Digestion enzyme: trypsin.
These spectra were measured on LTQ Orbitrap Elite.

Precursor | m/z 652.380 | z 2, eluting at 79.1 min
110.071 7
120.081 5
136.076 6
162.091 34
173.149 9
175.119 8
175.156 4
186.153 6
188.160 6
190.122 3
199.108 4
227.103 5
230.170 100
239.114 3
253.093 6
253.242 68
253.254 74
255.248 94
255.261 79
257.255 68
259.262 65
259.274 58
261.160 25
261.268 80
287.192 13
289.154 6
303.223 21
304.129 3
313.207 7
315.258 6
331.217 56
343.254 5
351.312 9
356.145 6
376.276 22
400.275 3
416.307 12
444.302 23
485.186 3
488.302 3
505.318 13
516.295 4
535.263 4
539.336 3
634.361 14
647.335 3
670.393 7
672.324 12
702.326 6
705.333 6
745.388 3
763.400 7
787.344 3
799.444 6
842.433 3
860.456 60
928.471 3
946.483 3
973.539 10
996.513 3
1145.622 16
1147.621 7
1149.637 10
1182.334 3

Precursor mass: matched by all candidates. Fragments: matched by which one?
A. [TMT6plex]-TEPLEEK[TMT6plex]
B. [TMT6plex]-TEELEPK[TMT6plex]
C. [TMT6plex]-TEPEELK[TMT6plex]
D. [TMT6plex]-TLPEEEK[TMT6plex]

Answer: D

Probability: 0.99
Fragment matches: {"376.276": "y(1)", "505.318": "y(2)", "634.361": "y(3)", "763.400": "y(4)", "860.456": "y(5)", "973.539": "y(6)", "331.217": "b(1)", "444.302": "b(2)", "670.393": "b(4)", "799.444": "b(5)", "745.388": "y(4)-H2O", "303.223": "a(1)", "416.307": "a(2)", "356.145": "int(PEE)", "485.186": "int(PEEE)", "230.170": "cleaved tag"}